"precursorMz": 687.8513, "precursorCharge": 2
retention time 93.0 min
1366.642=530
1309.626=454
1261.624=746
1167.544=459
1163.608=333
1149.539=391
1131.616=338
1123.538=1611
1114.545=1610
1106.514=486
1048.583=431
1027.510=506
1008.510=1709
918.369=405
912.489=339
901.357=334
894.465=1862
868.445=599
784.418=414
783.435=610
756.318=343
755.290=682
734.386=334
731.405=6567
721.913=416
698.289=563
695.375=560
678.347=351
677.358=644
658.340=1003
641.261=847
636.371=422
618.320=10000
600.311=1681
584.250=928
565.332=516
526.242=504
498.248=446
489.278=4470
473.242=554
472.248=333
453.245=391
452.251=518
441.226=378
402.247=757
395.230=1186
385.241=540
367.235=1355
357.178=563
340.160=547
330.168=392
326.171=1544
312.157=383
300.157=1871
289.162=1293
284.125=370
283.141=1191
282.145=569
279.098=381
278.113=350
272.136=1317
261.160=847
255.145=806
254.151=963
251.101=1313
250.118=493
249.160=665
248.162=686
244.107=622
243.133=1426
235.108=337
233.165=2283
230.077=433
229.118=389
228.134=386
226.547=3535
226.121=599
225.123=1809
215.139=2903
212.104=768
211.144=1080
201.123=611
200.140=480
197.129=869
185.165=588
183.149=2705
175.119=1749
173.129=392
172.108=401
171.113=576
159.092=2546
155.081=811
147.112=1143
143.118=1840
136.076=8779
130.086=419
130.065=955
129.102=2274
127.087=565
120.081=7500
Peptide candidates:
- IFSDEFAGLFTK (near certain, 99%)
PTMs: none | Molecular formula: C66H95N13O19 | Calculated mass: 1373.6867 Da | Precursor error: +1.0 ppm | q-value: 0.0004 | Measured neutral mass: 1373.688 Da | Residues the ladder does not order: G8-L9
Annotation:
imm(F) 120.081
a2 233.165
y1-H2O 129.102
y8-H2O 894.465
y10 1114.545
y3 395.230
y1 147.112
b2 261.160
y11 1261.624
y2 248.162
y7 783.435
y5 565.332
y9 1027.510
y6 636.371
y1-NH3 130.086
y8 912.489

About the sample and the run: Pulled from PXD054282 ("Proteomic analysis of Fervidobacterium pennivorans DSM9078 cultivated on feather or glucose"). Taxon: Fervidobacterium pennivorans DSM 9078. Sample details: strain: DSM 9078; genome: CP003260. Protease used: trypsin. Acquisition instrument: Orbitrap Exploris 480.